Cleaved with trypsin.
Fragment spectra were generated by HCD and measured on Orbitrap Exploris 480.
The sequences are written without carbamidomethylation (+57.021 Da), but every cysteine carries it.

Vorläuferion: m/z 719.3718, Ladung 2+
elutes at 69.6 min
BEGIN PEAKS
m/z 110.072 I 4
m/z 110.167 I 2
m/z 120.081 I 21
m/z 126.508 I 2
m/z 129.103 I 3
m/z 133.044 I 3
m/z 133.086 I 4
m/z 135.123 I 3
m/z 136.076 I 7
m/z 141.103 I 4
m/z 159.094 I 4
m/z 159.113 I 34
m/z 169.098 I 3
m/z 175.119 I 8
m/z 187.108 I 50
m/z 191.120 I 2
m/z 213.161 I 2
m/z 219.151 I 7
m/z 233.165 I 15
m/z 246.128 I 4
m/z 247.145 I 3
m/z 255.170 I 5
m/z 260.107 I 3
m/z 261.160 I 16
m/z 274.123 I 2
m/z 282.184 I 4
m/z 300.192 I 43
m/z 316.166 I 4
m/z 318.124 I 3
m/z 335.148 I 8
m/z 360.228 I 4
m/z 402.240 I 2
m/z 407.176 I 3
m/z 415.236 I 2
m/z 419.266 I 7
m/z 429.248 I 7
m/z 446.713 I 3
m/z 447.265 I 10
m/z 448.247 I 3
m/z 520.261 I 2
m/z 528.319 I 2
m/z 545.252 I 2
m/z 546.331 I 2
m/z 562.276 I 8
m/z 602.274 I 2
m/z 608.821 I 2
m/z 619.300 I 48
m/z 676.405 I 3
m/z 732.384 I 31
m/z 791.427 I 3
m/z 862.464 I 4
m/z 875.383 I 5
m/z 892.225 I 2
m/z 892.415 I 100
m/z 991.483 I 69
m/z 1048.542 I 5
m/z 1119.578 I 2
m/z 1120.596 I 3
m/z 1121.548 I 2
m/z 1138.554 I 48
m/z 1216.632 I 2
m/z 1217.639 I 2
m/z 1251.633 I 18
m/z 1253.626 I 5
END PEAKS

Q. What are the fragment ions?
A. immonium F 120.081, immonium C(cam) 133.044, a2 159.113, b2-H2O 169.098, y1 175.119, b2 187.108, VL internal 213.161, FV-CO internal 219.151, LF-CO internal 233.165, CL-CO internal 246.128, FV internal 247.145, VC internal 260.107, LF internal 261.160, CL internal 274.123, b3-H2O 282.184, b3 300.192, y2-NH3 318.124, y2 335.148, VLF internal 360.228, FVC internal 407.176, a4 419.266, b4-H2O 429.248, y7++ 446.713, b4 447.265, LFVC internal 520.261, b5-H2O 528.319, y4-NH3 545.252, b5 546.331, y4 562.276, y5-NH3 602.274, y5 619.300, y6 732.384, y7-NH3 875.383, y7 892.415, y8 991.483, y9 1138.554, y10 1251.633

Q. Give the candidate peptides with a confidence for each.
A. SVLFVCLGNICR (0.99)
Looks chimeric with: AFPAWADTSILSR [z=2] - b3 316.166, y6 676.405, y7 791.427, y8 862.464, y9 1048.542, y10 1119.578, y11 1216.632